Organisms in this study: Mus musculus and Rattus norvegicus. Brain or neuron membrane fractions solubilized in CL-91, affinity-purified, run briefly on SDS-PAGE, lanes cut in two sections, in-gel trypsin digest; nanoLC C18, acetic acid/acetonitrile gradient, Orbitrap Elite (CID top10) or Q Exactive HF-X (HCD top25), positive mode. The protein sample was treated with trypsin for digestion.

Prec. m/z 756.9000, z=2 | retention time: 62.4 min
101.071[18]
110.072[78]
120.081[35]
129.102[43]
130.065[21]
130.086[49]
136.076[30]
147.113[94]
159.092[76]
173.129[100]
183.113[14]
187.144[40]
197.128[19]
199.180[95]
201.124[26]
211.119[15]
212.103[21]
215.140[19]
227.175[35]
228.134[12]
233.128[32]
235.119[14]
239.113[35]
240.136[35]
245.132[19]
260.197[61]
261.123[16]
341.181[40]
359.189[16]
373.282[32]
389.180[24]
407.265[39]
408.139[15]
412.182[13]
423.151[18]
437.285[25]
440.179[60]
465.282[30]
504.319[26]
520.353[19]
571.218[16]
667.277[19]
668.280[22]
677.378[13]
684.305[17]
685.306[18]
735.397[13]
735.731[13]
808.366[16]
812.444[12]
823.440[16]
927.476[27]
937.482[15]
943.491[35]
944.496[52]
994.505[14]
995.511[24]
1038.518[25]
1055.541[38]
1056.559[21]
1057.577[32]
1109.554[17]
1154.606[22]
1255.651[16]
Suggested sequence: GSLTVQDEYIFLK
Estimated confidence: 0.99
Modified residues: none | Calculated mass: 1511.7872 Da | Error: -1.1 ppm | Cleavages seen: 9 of 12 | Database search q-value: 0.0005 | Observed mass: 1511.785 Da | Order taken from the database: G1-L3, E8-Y9
Ions assigned:
Q immonium: 101.071
F immonium: 120.081
y1-H2O: 129.102
y1-NH3: 130.086
Y immonium: 136.076
y1: 147.113
b3-H2O: 240.136
y2: 260.197
b4-H2O: 341.181
b4: 359.189
y3: 407.265
internal DEY: 408.139
y4: 520.353
y6: 812.444
y7: 927.476
y8-NH3: 1038.518
y8: 1055.541
y9: 1154.606
y10: 1255.651